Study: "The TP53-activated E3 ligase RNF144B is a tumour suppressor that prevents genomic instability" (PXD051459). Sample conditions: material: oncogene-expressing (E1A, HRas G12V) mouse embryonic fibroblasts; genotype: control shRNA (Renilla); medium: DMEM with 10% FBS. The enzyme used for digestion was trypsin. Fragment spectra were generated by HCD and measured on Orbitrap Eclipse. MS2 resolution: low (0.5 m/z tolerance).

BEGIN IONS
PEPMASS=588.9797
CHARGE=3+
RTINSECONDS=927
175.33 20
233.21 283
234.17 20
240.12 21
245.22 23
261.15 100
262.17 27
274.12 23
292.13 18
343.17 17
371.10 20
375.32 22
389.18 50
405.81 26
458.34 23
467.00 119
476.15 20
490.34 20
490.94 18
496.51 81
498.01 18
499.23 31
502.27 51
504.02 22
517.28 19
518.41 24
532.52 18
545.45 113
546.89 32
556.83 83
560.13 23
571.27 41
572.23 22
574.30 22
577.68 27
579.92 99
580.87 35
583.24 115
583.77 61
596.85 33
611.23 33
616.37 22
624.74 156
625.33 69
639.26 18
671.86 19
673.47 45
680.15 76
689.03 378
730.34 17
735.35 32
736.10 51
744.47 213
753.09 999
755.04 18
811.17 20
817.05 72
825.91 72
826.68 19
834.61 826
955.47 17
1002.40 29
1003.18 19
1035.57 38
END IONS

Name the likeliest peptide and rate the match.
PYQQGRPQHQGILSR
Reliability: 0.99
Also possible: -

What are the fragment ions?
a2 at 233.21 | b2 at 261.15 | y3 at 375.32 | b3 at 389.18 | b4-H2O at 499.23 | b4 at 517.28 | y9 2+ at 518.41 | y5 at 545.45 | b9 2+ at 546.89 | y14 3+ at 556.83 | b5 at 574.30 | precursor-H2O 3+ at 583.24 | y11 2+ at 624.74 | y6 at 673.47 | y12 2+ at 689.03 | b6 at 730.34 | y13 2+ at 753.09 | y14 2+ at 834.61 | b8 at 955.47 | y9 at 1035.57

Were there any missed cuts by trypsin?
No missed cleavages.

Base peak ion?
The peak at m/z 753.09 is assigned to y13 2+, which represents the last 13 residues (QQGRPQHQGILSR), charge 2+.